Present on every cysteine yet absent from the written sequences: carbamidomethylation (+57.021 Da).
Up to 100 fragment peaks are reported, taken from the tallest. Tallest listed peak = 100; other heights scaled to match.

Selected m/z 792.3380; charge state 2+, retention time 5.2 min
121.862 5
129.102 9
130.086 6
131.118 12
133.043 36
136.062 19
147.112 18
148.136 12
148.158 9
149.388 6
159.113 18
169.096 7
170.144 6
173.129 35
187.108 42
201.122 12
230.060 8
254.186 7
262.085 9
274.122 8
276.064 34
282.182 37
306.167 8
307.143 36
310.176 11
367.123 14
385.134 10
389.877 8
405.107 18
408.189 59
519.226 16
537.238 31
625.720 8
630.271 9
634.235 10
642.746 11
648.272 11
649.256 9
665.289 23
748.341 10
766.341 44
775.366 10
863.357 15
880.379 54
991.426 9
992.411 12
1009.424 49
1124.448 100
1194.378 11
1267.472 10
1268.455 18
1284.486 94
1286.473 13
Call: VSICDENTQETCK (prob. 99%)
Modified residues: only the fixed ones
Theoretical neutral mass: 1582.6603 Da
Matched intensity: 81%
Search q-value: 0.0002
Neutral mass: 1582.661 Da
Ions assigned: 1124.45: y(9) | 1284.49: y(10) | 408.19: y(3) | 880.38: y(7) | 1009.42: y(8) | 766.34: y(6) | 187.11: b(2) | 282.18: b(3)-H2O | 133.04: immonium C(cam) | 307.14: y(2) | 173.13: int(SI-CO) | 276.06: int(CD) | 537.24: y(4) | 665.29: y(5) | 405.11: int(CDE) | 147.11: y(1) | 159.11: a(2) | 519.23: y(4)-H2O | 863.36: y(7)-NH3 | 201.12: int(SI) | 992.41: y(8)-NH3 | 642.75: y(10)++ | 648.27: y(5)-NH3 | 748.34: y(6)-H2O | 634.24: y(10)-NH3++ | 1267.47: y(10)-NH3 | 129.10: y(1)-H2O | 991.43: y(8)-H2O | 262.09: int(TC) | 274.12: int(IC) | 169.10: b(2)-H2O | 130.09: y(1)-NH3

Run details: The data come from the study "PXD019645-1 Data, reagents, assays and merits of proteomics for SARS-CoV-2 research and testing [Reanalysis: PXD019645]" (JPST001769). The protease used was trypsin. Spectra from Orbitrap Fusion Lumos.